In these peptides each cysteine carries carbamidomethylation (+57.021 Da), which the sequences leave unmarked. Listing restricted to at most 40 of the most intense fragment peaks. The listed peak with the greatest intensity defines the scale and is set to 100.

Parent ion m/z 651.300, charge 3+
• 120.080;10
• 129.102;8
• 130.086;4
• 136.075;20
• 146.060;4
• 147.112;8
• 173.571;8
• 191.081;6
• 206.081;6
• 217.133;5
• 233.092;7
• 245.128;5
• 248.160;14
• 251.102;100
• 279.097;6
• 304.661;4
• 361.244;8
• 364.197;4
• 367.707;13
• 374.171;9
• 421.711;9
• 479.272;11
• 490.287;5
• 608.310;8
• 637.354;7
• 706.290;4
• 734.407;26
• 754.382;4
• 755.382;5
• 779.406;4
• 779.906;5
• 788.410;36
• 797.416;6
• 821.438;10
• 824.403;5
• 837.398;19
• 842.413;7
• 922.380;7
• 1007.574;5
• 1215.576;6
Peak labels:
147.112: y1 +K
248.160: y2 +T
361.244: y3 +L
490.287: y4 +E
637.354: y5 +F
734.407: y6 +P
367.707: y6++
821.438: y7 +S
837.398: y14++
279.097: b2 +DY
129.102: y1-H2O
130.086: y1-NH3
788.410: y14-H3PO4++
251.102: a2
217.133: internal PF-CO
245.128: internal PF
374.171: internal PFE
706.290: internal PARAT(+79.97)E
120.080: imm F
136.075: imm Y
Proposed sequence: DYPARAT(+79.97)EFSPFELTK
Reliability: likely
Other possibilities: DYPARATEFS(+79.97)PFELTK [long shot]
Too few site-determining ions to place the modification firmly.

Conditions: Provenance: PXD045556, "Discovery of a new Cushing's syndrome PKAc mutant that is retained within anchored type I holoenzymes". The study covers Escherichia coli and Homo sapiens. Experimental condition: material: purified recombinant PKA catalytic subunit; genotype: PKAc W196G; method: nano-LC C18, Orbitrap Fusion, HCD DDA.